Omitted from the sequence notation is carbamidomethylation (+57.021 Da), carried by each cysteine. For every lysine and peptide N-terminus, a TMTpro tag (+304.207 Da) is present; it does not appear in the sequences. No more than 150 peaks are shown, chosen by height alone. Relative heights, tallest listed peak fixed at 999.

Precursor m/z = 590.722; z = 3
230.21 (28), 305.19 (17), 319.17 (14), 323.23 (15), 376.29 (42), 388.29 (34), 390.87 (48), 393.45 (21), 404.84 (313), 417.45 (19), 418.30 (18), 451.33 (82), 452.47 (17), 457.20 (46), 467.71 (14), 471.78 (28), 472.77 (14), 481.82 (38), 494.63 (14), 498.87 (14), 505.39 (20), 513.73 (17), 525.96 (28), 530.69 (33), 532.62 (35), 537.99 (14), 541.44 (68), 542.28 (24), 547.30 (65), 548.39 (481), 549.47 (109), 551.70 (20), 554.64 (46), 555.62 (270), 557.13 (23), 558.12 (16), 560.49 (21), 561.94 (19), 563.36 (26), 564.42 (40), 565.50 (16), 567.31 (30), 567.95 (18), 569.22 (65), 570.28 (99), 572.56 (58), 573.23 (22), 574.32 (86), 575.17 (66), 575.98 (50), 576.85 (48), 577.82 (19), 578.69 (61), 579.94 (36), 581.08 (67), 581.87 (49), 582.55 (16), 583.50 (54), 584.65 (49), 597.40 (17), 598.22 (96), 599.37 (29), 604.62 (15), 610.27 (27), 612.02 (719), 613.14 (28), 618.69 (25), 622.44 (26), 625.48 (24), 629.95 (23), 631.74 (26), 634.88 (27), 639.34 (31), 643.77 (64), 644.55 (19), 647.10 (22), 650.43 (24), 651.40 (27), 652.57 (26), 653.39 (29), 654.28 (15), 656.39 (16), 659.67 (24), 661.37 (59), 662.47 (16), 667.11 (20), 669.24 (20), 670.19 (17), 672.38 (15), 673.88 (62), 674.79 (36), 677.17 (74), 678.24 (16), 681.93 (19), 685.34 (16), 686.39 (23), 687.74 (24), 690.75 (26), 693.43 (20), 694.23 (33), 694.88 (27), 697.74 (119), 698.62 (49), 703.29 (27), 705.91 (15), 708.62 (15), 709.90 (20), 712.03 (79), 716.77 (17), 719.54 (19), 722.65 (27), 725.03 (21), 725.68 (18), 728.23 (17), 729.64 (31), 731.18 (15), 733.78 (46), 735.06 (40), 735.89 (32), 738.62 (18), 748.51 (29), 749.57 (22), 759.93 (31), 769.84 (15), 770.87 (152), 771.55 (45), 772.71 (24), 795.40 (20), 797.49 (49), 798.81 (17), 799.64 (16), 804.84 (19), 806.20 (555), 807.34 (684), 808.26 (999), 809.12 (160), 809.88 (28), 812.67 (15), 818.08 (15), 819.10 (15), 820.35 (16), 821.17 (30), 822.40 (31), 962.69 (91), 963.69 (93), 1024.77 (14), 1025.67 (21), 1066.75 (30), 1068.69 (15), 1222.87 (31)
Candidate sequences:
1) AKPGFLPK (95%)
Modified residues: only the fixed ones; Calculated mass: 1769.1385 Da; Backbone bonds with an ion: 4 of 7; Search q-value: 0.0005; Neutral mass: 1769.144 Da; Residues whose order the peaks leave open: K2-F5
Assigned peaks:
- b1, 376.29
- y4²⁺ or b2²⁺, 404.84
- y1, 451.33
- y1 isotope, 452.47
- y2, 548.39
- y2 isotope, 549.47
- b5²⁺, 555.62
- b6²⁺, 612.02
- y3, 661.37
- y3 isotope, 662.47
- y7²⁺, 697.74
- y4 or b2, 808.26
- y6 or b4, 962.69
- b6, 1222.87

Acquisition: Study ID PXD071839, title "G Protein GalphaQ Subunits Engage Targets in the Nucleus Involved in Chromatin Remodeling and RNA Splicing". Species: Homo sapiens. Experimental condition: strain: HEK293A; material: cells; extract: streptavidin pulldown of biotinylated proteins; multiplexed conditions: Galphaq(Q209L)-TurboID, Galphaq(wild type)-TurboID, TurboID-CaaX control. Digested with trypsin. Instrument = Orbitrap Fusion; fragmentation = CID. MS2 resolution: low (0.5 m/z tolerance).